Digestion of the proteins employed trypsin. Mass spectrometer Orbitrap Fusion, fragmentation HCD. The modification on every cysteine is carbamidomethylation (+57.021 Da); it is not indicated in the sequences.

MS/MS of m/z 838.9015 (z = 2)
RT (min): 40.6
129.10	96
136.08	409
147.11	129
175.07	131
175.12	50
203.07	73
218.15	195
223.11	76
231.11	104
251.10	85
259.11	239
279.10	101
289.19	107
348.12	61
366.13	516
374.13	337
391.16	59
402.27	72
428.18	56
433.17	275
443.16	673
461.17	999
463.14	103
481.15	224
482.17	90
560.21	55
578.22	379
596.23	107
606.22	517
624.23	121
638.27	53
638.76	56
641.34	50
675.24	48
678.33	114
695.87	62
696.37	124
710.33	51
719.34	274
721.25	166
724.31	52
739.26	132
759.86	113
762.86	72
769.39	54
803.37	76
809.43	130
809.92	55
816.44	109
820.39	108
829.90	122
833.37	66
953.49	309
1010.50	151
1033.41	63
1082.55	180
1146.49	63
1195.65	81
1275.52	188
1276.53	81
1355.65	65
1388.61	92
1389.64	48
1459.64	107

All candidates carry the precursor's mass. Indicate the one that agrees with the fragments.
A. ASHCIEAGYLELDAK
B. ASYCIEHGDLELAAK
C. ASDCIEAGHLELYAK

B; ASYCIEHGDLELAAK. Matches (b and y ions) = 5 for A, 20 for B and 5 for C.

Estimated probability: 0.99
What each peak is:
- y(1)-H2O, 129.10
- Imm-Y, 136.08
- y(1), 147.11
- y(2), 218.15
- y(3), 289.19
- y(4), 402.27
- b(4), 482.17
- b(11)++, 638.27
- y(12)++, 678.33
- b(6), 724.31
- y(13)++, 759.86
- y(14)++, 803.37
- y(8), 816.44
- parent-H2O++, 829.90
- y(9), 953.49
- b(9), 1033.41
- y(10), 1082.55
- b(10), 1146.49
- y(11), 1195.65
- b(11), 1275.52
- y(12), 1355.65
- b(12), 1388.61
- b(13), 1459.64